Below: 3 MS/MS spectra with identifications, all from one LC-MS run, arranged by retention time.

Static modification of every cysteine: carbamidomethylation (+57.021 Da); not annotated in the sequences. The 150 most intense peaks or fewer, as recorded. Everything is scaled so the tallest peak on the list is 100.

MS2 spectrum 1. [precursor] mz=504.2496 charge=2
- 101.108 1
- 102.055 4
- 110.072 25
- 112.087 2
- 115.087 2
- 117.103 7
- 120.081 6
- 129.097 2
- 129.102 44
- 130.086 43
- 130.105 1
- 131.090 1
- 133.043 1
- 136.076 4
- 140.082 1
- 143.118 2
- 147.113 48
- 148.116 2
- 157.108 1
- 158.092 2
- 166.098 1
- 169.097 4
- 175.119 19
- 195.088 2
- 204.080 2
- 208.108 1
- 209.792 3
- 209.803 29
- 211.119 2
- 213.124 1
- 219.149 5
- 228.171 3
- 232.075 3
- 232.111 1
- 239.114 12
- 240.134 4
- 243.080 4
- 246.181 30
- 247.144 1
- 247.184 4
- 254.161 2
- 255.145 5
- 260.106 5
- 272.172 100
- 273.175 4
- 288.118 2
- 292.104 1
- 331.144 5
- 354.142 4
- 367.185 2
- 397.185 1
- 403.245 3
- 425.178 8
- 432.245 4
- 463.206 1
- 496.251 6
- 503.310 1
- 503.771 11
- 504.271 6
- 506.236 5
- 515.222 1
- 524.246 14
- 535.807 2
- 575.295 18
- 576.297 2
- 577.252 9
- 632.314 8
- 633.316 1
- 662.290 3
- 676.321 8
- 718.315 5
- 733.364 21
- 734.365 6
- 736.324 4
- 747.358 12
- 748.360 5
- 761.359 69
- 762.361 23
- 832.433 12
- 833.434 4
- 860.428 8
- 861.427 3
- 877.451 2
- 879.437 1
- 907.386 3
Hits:
- HTDAVPDPR [high, 98%]
Modifications: none
Calculated mass: 1006.4832 Da
Backbone bonds with an ion: 6 of 8
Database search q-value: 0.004
Peak annotations:
- imm(H), 110.072
- imm(R-NH3), 112.087
- y1-H2O+, 157.108
- y1-NH3+, 158.092
- y1+, 175.119
- a2+, 211.119
- b2+, 239.114
- y2-H2O+, 254.161
- y2-NH3+, 255.145
- y2+, 272.172
- y2+ isotope, 273.175
- int(TDA), 288.118
- b3+, 354.142
- a4+, 397.185
- b4+, 425.178
- a5+, 496.251
- b5-H2O+, 506.236
- b5+, 524.246
- b7-H2O+, 718.315
- b7+, 736.324

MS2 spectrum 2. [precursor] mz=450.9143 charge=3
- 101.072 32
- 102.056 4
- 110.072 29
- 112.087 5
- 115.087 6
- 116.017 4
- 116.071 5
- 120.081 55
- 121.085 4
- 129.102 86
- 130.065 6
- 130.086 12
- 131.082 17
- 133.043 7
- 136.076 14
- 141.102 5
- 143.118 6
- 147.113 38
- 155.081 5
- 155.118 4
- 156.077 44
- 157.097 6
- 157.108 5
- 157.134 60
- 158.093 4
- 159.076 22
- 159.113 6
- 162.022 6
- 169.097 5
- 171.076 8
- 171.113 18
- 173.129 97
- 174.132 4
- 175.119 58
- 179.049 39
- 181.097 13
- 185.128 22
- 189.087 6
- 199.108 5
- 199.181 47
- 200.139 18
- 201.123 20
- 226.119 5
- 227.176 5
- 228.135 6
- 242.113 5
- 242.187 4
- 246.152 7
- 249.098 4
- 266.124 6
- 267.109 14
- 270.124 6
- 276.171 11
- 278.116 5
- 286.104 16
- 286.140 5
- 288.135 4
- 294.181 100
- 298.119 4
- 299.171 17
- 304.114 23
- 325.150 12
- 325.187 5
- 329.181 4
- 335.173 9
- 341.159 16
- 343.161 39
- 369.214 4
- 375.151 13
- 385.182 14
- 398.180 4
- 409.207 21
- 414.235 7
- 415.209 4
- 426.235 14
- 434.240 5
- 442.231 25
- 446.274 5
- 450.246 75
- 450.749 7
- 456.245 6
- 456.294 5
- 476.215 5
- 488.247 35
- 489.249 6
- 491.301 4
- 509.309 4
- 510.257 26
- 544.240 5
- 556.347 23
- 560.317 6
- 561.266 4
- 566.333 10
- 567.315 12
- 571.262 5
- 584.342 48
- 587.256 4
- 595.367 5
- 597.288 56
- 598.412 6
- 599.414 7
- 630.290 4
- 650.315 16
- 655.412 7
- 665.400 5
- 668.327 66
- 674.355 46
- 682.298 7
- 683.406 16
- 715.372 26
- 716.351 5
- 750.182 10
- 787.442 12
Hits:
- KLPTSGVASTDFK [high, 99%]
Modifications: none
Calculated mass: 1349.7191 Da
Backbone bonds with an ion: 8 of 12
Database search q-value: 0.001
Peak annotations:
- imm(F), 120.081
- imm(F) isotope, 121.085
- y1-H2O+, 129.102
- y1-NH3+, 130.086
- y1+, 147.113
- int(GVA), 228.135
- b2+, 242.187
- y2-H2O+, 276.171
- int(STD-H2O), 286.104
- int(PTS), 286.140
- y2+, 294.181
- int(STD), 304.114
- int(PTSG), 343.161
- b8-NH3++, 369.214
- int(ASTD), 375.151
- y3+, 409.207
- int(PTSGV), 442.231
- b5-H2O+, 509.309
- y4+, 510.257
- a6+, 556.347
- b6-H2O+, 566.333
- b6-NH3+, 567.315
- b6+, 584.342
- y5+, 597.288
- y6-H2O+, 650.315
- a7+, 655.412
- b7-H2O+, 665.400
- y6+, 668.327
- b7+, 683.406

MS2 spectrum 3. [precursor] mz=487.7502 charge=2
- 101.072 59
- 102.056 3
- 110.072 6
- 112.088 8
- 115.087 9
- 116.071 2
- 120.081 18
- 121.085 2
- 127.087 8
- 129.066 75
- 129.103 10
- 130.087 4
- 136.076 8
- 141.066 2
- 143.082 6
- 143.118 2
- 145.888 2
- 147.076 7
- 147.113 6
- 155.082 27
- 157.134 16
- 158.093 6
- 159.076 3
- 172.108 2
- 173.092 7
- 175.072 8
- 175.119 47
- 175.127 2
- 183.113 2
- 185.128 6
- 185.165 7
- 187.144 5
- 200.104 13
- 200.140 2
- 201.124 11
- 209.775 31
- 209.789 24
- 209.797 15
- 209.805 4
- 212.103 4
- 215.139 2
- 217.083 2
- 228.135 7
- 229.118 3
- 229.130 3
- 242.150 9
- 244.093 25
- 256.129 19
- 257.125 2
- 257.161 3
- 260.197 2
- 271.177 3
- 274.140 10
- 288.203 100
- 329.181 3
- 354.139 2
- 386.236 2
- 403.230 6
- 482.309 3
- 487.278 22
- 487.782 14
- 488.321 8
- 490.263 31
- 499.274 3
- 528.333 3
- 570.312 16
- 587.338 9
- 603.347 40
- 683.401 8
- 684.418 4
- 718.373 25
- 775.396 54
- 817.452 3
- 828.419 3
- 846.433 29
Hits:
- GAAGDLSDIR [high, 99%]
Modifications: none
Calculated mass: 973.4829 Da
Backbone bonds with an ion: 8 of 9
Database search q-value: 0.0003
Peak annotations:
- a2+, 101.072
- imm(R-NH3), 112.088
- int(AA-CO), 115.087
- b2+, 129.066
- int(AA), 143.082
- y1-NH3+, 158.093
- a3+, 172.108
- y1+, 175.119
- int(LS-H2O), 183.113
- b3+, 200.104
- int(LS), 201.124
- int(DL), 229.118
- a4+, 229.130
- int(AGD), 244.093
- b4+, 257.125
- y2-NH3+, 271.177
- y2+, 288.203
- b5-H2O+, 354.139
- y3+, 403.230
- y4+, 490.263
- y5+, 603.347
- y6+, 718.373
- y7+, 775.396
- y8-H2O+, 828.419
- y8+, 846.433

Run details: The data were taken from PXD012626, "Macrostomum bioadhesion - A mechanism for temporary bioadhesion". The sample originates from Macrostomum lignano. Recorded for this sample: strain: DV1; material: tail tissue; extract: deglycosylated. The proteins had been digested by trypsin. Instrument: Q Exactive (fragmentation by HCD).